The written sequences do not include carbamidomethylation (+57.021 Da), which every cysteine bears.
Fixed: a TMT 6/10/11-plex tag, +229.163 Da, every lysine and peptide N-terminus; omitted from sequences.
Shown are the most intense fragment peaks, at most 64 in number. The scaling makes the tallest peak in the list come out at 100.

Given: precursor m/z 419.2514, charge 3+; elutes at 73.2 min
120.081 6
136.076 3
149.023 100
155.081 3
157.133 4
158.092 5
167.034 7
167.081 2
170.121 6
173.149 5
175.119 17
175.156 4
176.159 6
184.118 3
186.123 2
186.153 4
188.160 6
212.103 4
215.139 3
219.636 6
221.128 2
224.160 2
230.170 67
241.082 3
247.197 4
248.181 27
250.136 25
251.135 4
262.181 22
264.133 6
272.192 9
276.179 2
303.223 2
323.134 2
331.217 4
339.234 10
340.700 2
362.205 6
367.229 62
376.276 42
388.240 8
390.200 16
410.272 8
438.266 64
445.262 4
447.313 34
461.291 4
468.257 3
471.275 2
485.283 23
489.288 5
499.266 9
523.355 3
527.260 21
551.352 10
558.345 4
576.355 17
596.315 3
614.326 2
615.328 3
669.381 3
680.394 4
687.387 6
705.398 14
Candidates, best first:
#1 HAIEEAK: 99%
PTMs: only the fixed ones
Monoisotopic mass: 1254.7338 Da
Share of listed intensity explained: 47%
Taxon: Homo sapiens
Measured neutral mass: 1254.732 Da
Ions assigned:
ion	m/z
b1++	184.118
b2++	219.636
y2++	224.160
whole tag	230.170
b3++	276.179
a1+	339.234
b4++	340.700
b1+	367.229
y1+	376.276
a2+	410.272
b2+	438.266
y6++	445.262
y2+	447.313
a3+	523.355
b3+	551.352
y3-H2O+	558.345
y3+	576.355
b4+	680.394
y4-H2O+	687.387
y4+	705.398

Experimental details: Sample species: Homo sapiens. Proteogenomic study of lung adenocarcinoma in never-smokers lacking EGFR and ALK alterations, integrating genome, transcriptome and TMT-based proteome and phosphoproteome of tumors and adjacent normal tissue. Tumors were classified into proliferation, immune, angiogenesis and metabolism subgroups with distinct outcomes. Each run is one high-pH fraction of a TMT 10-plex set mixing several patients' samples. Sample conditions: material: lung tissue; clinical group: never-smoker lung adenocarcinoma without EGFR or ALK alteration; extract: tryptic peptides, high-pH reversed-phase fraction, global proteome; fraction: 3. Proteins were proteolysed with trypsin. How were the spectra acquired? On Q Exactive, using HCD.